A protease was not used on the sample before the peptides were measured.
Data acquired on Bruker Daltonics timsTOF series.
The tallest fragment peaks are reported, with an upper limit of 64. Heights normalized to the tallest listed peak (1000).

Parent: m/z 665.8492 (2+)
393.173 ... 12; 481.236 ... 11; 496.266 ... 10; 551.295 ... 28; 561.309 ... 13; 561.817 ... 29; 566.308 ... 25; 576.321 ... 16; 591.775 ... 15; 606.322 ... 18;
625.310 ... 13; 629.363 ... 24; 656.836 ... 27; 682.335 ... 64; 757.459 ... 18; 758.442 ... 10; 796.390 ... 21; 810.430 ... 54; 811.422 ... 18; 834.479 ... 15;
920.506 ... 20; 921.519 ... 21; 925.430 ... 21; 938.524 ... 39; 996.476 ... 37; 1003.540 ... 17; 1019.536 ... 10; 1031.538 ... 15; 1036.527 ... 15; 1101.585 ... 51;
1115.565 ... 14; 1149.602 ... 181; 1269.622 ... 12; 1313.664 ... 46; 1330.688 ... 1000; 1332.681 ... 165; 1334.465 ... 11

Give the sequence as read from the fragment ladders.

Since the precursor at m/z 665.8492 has charge 2+, its neutral mass is 1329.684 Da.

The y ions, taken from the C-terminus, build up from water plus a proton (19.018):
y? 625.310: +606.292 = residues left unassigned
y? 682.335: +57.025 = G
y? 810.430: +128.095 = K
y? 938.524: +128.094 = K
y? 1101.585: +163.061 = Y
From the last y ion to the whole peptide (MH+): 229.11 = perhaps Q + T (order unknown)

Reading the b ions from the N-terminus, with a proton (1.007) as the start:
b? 393.173: +392.166 = residues left unassigned
b? 834.479: +441.306 = residues left unassigned
b? 1036.527: +202.048 = perhaps D + S (order unknown)
b? 1149.602: +113.075 = L/I
What is left from the last b ion to MH+ less water: 163.08 = Y

The complement of y 625.310 lies 128.09 from b 834.479: K

Sequence with mass gaps: <229.11>YKKGK<202.048>LY. Any L could be I.

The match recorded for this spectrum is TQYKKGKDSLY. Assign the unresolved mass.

- TQ: calculated 229.106, observed 229.11
- DS: calculated 202.059, observed 202.048
Its calculated mass is 1329.693 Da, and the precursor gives 1329.684.

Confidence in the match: firm, 99%
Peak identities:
1330.688 parent
1149.602 b10
682.335 y6
810.430 y7
1101.585 y9
938.524 y8
551.295 y9++
656.836 parent-H2O++
566.308 b10-H2O++
921.519 y8-H2O iso1
920.506 y8-H2O
811.422 y7 iso1
606.322 y10-H2O++
1036.527 b9
834.479 b7
625.310 y5
393.173 b3